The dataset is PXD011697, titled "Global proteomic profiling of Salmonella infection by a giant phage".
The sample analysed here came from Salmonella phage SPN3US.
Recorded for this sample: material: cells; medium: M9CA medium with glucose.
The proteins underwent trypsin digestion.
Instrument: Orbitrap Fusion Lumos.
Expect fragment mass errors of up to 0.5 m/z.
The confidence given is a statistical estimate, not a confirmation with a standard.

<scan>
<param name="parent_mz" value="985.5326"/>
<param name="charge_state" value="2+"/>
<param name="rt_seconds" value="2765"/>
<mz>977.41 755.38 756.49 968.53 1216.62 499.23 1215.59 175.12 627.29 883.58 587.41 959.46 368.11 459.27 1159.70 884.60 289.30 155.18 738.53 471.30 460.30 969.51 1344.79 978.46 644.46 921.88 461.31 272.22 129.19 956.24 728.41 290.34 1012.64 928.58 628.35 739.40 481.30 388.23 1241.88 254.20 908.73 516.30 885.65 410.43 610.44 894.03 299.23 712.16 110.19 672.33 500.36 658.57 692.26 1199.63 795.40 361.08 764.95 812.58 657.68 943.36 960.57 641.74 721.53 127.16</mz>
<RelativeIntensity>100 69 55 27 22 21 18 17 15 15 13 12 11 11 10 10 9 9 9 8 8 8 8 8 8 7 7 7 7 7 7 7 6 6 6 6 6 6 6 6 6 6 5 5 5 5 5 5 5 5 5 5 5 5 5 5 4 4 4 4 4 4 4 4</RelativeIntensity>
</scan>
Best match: [+26.0157]-KGSSLQQGFQKPAQAVNR
Reliability: moderate
Neutral mass: 1969.051 Da
Assigned peaks: 175.12 -> y1, 289.30 -> y2, 388.23 -> y3, 459.27 -> y4, 587.41 -> y5, 883.58 -> y8, 672.33 -> y12^2, 155.18 -> b1, 299.23 -> b3, 499.23 -> b5, 627.29 -> b6, 959.46 -> b9, 368.11 -> b4-H2O, 481.30 -> b5-H2O, 610.44 -> b6-NH3, 795.40 -> b8-NH3, 127.16 -> a1, 471.30 -> a5, 755.38 -> y7 or b7, 1215.59 -> y11 or b11, 977.41 -> precursor-NH3^2, 500.36 -> b5 13C, 628.35 -> b6 13C, 884.60 -> y8 13C, 960.57 -> b9 13C